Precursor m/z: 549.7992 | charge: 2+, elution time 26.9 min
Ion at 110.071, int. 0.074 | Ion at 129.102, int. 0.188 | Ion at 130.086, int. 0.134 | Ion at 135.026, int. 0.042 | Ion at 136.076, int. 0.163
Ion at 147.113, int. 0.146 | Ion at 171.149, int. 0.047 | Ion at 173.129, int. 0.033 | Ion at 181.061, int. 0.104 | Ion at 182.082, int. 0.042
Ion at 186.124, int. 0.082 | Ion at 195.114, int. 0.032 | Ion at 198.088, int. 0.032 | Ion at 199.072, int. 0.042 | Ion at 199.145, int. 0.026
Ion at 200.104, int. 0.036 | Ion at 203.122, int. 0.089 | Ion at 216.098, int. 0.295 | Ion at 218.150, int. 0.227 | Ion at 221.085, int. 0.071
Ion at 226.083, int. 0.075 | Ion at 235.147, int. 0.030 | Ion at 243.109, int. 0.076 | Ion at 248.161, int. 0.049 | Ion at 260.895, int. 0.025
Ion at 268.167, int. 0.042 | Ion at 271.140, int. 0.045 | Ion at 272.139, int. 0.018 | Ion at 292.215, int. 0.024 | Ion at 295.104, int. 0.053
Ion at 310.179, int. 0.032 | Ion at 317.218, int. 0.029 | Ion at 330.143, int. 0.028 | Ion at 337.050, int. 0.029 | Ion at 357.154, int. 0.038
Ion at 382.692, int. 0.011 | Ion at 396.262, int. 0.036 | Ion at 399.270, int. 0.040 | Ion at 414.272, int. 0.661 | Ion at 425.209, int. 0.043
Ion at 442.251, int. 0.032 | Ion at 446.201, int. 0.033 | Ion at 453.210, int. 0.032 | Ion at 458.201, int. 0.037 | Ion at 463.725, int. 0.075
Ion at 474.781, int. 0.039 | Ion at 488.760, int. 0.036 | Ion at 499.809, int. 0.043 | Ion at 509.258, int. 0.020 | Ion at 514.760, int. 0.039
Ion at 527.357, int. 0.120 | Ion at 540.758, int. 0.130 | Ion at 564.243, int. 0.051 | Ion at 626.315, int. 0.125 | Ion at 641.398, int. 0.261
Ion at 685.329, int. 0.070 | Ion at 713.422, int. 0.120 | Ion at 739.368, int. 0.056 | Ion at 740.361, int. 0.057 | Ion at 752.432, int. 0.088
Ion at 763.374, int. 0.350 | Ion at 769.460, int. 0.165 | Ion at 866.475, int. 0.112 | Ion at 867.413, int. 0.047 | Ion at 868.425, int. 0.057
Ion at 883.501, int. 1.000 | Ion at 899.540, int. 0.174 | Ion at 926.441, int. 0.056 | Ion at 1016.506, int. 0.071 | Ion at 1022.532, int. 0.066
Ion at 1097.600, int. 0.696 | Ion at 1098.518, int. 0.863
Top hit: SQNQNLPVAK
Probability: 0.99
Calculated monoisotopic mass: 1097.5829 Da
Error: +0.8 ppm
Explained intensity: 46%
Bond coverage: 8 of 9
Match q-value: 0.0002
Taxon: Homo sapiens
Precursor neutral mass: 1097.584 Da
Order not shown by the fragments: S1-Q2
Ion assignments: 883.50 y8, 414.27 y4, 216.10 b2, 641.40 y6, 218.15 y2, 129.10 y1-18, 769.46 y7, 147.11 y1, 130.09 y1-17, 527.36 y5, 866.48 y8-17, 752.43 y7-17, 243.11 QN internal, 685.33 b6, 199.07 b2-17, 268.17 PVA internal, 357.15 NQN internal, 458.20 b4, 396.26 y4-18, 442.25 y8^2+, 198.09 b2-18, 317.22 y3, 330.14 b3

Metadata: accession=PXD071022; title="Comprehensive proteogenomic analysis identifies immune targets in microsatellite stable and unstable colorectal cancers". The sample under study is from Homo sapiens. Measurement was carried out with no protease digestion. MS used: Orbitrap Ascend.